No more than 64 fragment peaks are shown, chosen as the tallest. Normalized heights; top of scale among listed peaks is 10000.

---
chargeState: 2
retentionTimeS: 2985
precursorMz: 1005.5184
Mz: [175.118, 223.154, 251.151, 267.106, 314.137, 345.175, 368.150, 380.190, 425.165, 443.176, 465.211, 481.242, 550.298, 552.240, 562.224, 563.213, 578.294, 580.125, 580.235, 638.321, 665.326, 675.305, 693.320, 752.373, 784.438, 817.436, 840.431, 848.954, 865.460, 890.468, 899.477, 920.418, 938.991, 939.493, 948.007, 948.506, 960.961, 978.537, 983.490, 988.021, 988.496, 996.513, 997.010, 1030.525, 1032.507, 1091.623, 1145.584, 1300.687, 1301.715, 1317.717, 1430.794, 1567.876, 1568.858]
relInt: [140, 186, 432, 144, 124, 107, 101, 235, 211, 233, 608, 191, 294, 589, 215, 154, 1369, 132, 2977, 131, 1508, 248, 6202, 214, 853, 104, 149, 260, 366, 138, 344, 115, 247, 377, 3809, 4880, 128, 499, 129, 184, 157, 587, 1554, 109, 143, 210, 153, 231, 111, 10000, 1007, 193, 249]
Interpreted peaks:
y1: 175.118
internal HI-CO: 223.154
internal HI: 251.151
b3: 314.137
b4-H2O: 425.165
b4: 443.176
internal PTEH: 465.211
internal TEHI: 481.242
a5: 552.240
b5-H2O: 562.224
internal PTEHI: 578.294
b5: 580.235
y5: 638.321
a6: 665.326
b6-H2O: 675.305
b6: 693.320
y6: 752.373
y13(2+): 784.438
y14-NH3(2+): 840.431
y14(2+): 848.954
y7: 865.460
y15-H2O(2+): 890.468
y15(2+): 899.477
y16-H2O(2+): 938.991
y16-NH3(2+): 939.493
y16(2+): 948.007
y16(2+) 13C: 948.506
y8: 978.537
precursor-H2O(2+): 996.513
precursor-NH3(2+): 997.010
b9: 1032.507
y9: 1091.623
b10: 1145.584
y11-NH3: 1300.687
y11: 1317.717
y12: 1430.794
y13: 1567.876
Call: DPTEHIPEIILNNFTTR [0.99]
Chemical formula: C89H140N24O29; Calculated monoisotopic mass: 2009.0218 Da; Share of listed intensity explained: 94%; Bond coverage: 12 of 16; Order taken from the database: P7-E8, N13-T16

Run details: Fragment ions were generated by HCD. Material: synthetic peptides.